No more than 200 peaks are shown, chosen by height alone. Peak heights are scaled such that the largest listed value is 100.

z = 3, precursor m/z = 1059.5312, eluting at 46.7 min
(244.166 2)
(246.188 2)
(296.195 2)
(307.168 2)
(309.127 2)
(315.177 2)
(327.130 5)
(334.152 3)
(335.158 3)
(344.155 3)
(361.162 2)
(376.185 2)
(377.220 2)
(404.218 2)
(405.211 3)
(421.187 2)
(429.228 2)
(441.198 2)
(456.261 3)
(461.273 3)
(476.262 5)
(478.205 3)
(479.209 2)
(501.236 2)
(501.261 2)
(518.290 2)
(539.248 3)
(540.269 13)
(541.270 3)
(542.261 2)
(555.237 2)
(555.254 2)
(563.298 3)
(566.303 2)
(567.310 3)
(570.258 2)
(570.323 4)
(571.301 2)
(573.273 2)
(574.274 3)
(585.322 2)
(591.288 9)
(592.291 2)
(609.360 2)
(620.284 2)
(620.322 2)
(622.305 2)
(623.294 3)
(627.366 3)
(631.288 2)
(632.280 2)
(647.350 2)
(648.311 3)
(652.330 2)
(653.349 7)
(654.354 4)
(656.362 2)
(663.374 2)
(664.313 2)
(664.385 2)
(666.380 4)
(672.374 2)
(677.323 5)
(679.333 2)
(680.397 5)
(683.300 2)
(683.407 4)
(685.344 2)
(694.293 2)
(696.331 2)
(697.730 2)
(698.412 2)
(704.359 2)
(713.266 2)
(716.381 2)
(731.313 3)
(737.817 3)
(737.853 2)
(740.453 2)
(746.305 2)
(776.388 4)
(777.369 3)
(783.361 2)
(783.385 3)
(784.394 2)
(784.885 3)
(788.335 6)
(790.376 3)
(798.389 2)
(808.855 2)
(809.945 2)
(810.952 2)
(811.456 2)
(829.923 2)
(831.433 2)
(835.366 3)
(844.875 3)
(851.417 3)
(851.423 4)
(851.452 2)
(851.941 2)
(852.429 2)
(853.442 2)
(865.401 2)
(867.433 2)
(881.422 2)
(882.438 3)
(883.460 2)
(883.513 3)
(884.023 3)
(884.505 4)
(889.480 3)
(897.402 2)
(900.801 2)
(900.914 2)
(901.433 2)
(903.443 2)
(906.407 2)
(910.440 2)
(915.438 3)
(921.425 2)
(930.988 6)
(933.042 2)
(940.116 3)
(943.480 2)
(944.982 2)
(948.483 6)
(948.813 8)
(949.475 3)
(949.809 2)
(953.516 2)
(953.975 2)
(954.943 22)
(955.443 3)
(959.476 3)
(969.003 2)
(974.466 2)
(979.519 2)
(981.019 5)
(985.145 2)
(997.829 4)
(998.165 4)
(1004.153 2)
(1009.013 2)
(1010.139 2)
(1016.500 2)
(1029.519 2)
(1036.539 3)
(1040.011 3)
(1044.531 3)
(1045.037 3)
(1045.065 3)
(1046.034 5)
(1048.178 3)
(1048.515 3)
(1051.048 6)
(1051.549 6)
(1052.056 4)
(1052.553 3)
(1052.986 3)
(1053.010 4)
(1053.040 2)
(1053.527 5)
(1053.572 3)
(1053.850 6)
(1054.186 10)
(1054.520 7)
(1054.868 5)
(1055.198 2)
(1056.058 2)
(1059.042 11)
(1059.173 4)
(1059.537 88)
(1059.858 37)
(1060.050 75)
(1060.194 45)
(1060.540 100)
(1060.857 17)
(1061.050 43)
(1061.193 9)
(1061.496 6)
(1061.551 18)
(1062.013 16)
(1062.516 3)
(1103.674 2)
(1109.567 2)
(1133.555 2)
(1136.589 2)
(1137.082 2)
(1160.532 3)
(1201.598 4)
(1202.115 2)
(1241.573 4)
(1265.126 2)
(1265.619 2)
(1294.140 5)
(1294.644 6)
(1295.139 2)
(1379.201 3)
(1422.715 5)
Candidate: WFSGIGQEAIAVGVTSVLDDSEYVLPMHR (good)
Modified residues: none | Monoisotopic mass: 3175.5648 Da | Precursor mass error: +2.2 ppm | Matched intensity: 9% | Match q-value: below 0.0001 | Neutral mass: 3175.572 Da | Order not fixed by the main ion series: W1-F2, A9-A11, G13-V14, T15-V17, L18-S21, E22-V24, P26-R29
Fragment annotation:
y4 540.269
b5 591.288
y27+++ isotope 948.813
y5 653.349
y27+++ 948.483
prec-H2O+++ 1053.527
b7 776.388
y5 isotope 654.354
y8 1044.531
a5 563.298
y17++ 959.476
b4 478.205
y4 isotope 541.270
b2 334.152
b6 648.311
b3 421.187
b5 isotope 592.291
y23++ isotope 1265.619
y12++ 737.853
y15++ 881.422
b5-H2O 573.273
y21++ 1136.589
y23++ 1265.126
y18++ 1009.013
y21++ isotope 1137.082

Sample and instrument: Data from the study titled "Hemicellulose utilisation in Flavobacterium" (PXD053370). Species of origin: Flavobacterium sp. F52. Cultures harvested at mid-late growth, lysed by boiling in LDS buffer, single SDS-PAGE gel band excised, reduced/alkylated, trypsin digested; nanoLC-ESI-MS/MS on Orbitrap Fusion, 60 min gradient, 25 cm column; MaxQuant LFQ. Sample details: strain: DSM2064 (UW101); material: whole cells; medium: minimal A medium with xyloglucan. Digested with trypsin. Acquisition instrument: Orbitrap Fusion.